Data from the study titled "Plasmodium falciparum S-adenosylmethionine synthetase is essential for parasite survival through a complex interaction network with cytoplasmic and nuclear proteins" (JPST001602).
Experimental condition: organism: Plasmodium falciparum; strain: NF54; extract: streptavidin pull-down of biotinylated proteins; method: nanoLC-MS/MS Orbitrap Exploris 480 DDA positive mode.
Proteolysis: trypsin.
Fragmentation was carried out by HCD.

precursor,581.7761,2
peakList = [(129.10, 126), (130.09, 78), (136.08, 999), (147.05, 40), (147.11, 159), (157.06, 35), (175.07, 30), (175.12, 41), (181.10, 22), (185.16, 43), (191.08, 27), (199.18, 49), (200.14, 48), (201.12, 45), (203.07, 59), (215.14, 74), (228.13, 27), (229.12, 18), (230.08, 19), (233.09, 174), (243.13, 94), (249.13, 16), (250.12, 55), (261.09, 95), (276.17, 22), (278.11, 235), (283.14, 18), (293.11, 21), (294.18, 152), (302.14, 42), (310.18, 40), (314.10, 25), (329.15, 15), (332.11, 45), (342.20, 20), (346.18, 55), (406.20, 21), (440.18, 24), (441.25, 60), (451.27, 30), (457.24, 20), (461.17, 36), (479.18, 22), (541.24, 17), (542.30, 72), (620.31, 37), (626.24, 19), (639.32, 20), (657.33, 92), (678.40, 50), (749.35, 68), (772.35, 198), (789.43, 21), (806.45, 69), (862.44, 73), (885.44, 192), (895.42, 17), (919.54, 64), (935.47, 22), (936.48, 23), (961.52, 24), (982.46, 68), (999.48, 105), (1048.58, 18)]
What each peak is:
147.11 → y1
294.18 → y2
441.25 → y3
542.30 → y4
657.33 → y5
772.35 → y6
885.44 → y7
999.48 → y8
278.11 → b2
129.10 → y1-H2O
130.09 → y1-NH3
276.17 → y2-H2O
639.32 → y5-H2O
982.46 → y8-NH3
261.09 → b2-NH3
250.12 → a2
200.14 → int NI-CO
201.12 → int ID-CO
228.13 → int NI
229.12 → int ID
249.13 → int TF
314.10 → int DDT-H2O
332.11 → int DDT
479.18 → int DDTF
136.08 → immonium Y
Candidates, best first:
  YNIDDTFFK 0.99
Modifications: none; Molecular formula: C55H75N11O17; Mass error: +2.9 ppm; Share of listed intensity explained: 65%; Backbone bonds with an ion: 8 of 8; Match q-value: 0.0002; Precursor neutral mass: 1161.538 Da